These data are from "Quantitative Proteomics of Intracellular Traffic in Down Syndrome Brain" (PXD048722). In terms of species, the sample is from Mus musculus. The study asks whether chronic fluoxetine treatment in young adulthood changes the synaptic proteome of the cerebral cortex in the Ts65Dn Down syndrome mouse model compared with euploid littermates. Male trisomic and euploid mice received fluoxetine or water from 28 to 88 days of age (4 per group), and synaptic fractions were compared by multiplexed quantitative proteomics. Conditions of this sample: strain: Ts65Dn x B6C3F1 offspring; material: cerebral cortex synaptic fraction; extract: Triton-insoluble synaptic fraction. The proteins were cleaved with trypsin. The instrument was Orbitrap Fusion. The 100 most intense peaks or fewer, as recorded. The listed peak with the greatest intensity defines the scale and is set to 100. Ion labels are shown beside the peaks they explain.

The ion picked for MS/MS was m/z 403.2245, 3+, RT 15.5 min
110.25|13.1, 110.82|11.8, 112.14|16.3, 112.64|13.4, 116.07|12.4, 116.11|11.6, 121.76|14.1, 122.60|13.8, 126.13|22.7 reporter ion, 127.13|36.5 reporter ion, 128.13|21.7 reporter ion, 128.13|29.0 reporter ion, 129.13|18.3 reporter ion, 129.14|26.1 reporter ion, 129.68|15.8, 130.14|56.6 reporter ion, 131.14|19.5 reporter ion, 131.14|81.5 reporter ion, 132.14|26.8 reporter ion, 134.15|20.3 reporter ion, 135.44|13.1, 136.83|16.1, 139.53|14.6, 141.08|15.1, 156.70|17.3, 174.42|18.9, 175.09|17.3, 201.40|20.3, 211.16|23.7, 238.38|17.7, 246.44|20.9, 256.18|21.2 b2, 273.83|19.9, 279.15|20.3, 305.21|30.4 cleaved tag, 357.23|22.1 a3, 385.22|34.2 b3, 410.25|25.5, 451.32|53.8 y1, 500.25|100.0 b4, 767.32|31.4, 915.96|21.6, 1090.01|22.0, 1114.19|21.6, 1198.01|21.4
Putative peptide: RVEDEQK[+304.2071]
Posterior probability: 0.95
Other possibilities: none
Modifications: a TMTpro tag on K7 | Formula: C44[13C]7H87N13[15N]2O18 | Backbone bonds with an ion: 4 of 6 | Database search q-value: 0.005 | Protein match: Ankyrin-2 (Ank2, Q8C8R3) | Measured neutral mass: 1206.652 Da